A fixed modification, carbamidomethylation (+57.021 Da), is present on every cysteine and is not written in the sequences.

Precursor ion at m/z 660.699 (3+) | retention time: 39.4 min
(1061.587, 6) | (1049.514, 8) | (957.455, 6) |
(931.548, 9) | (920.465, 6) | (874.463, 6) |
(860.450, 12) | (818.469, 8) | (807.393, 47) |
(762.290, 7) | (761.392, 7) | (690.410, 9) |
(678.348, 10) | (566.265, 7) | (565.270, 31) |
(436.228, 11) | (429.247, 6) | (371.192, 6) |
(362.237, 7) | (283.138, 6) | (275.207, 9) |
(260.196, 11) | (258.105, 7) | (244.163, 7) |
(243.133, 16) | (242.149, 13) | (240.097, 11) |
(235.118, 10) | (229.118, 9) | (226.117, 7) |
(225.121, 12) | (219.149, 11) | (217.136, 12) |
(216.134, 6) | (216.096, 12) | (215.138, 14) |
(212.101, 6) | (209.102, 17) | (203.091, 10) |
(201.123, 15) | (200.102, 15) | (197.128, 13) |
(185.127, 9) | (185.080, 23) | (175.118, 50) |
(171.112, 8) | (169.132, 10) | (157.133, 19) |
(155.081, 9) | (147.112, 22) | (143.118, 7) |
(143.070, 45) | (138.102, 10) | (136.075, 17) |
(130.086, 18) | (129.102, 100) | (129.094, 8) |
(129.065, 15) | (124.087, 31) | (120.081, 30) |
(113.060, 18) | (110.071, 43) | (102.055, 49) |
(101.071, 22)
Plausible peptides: unknown

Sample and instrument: The sample is from Mus musculus. The enzyme used for digestion was trypsin. Which instrument and fragmentation? Q Exactive HF and HCD.